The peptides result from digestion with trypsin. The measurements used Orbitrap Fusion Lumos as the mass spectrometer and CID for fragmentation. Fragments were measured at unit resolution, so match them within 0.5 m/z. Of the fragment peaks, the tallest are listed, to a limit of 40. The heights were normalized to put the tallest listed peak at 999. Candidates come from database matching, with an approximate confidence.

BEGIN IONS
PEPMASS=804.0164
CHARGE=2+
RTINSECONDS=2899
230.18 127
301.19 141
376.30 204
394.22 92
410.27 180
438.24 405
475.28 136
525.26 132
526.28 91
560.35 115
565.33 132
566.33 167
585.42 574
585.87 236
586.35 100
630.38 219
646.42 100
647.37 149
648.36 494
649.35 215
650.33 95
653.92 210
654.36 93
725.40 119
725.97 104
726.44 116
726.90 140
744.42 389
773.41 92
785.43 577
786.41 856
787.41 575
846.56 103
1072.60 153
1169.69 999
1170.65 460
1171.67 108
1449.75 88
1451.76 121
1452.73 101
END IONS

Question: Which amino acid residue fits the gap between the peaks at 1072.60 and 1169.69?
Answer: Delta = 97.09; match: proline (P) (residue mass 97.05).

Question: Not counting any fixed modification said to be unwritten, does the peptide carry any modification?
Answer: Yes, this peptide carries a TMT 6/10/11-plex tag on the N-terminus, a TMT 6/10/11-plex tag on K7 and a TMT 6/10/11-plex tag on K8.

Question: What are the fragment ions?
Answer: 376.30 y1 | 846.56 y3 | 1072.60 y5 | 1169.69 y6 | 585.42 y6^2+ | 653.92 y7^2+ | 301.19 b1 | 438.24 b2 | 410.27 a2 | 1170.65 y6 iso1

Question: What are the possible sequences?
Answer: [TMT6plex]-AHPPELK[TMT6plex]K[TMT6plex]
Certainty: 99%
Other candidates: none in contention

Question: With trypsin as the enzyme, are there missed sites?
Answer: The enzyme failed to cut after K7, giving a count of 1.

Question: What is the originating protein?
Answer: Putative small nuclear ribonucleoprotein G-like protein 15 (SNRPGP15, A8MWD9, Homo sapiens), residues 4 to 11; number of other genes with the same peptide: 3.